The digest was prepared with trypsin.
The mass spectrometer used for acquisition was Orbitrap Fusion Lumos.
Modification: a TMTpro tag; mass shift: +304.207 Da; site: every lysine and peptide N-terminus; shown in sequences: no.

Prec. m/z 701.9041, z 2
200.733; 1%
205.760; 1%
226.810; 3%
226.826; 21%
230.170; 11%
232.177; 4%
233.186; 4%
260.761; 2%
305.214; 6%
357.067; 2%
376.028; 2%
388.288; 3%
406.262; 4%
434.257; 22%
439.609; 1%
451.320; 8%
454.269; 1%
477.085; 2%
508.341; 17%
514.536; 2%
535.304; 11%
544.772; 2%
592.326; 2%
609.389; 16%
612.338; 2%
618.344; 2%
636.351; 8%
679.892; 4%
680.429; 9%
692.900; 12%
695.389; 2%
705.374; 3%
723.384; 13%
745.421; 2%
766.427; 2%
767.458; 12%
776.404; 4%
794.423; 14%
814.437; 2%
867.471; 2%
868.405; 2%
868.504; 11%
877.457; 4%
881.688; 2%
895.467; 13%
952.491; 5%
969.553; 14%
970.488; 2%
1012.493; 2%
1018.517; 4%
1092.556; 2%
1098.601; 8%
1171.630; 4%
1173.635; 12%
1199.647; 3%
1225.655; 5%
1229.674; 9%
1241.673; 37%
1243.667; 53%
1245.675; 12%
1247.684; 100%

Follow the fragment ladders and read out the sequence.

The precursor is at m/z 701.9041, its charge is 2+, and its neutral mass is 1401.794 Da.

y series, read from the C-terminus, beginning at water plus a proton (19.018):
y1 451.320: +432.302 = K(+304.21)
y2 508.341: +57.021 = G
y3 609.389: +101.048 = T
y4 680.429: +71.040 = A
y5 767.458: +87.029 = S
y6 868.504: +101.046 = T
y7 969.553: +101.049 = T
Final y -> MH+: 433.25 = E with the terminal +304.21

Reading from the N-terminal end, the b series starts at a proton (1.007):
b1 434.257: +433.250 = E with the terminal +304.21
b2 535.304: +101.047 = T
b3 636.351: +101.047 = T
b4 723.384: +87.033 = S
b5 794.423: +71.039 = A
b6 895.467: +101.044 = T
b7 952.491: +57.024 = G
Mass difference, last b ion to MH+ minus H2O: 432.30 = K(+304.21)

The match is ETTSATGK (calculated mass 1401.796 Da).

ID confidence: 0.99
Fragment assignments: cleaved tag (305.214), a1 (406.262), b1 (434.257), y1 (451.320), y2 (508.341), b2 (535.304), y3 (609.389), b3-H2O (618.344), b3 (636.351), y4 (680.429), precursor-H2O++ (692.900), a4 (695.389), b4-H2O (705.374), b4 (723.384), a5 (766.427), y5 (767.458), b5-H2O (776.404), b5 (794.423), a6 (867.471), y6 (868.504), b6-H2O (877.457), b6 (895.467), b7 (952.491), y7 (969.553)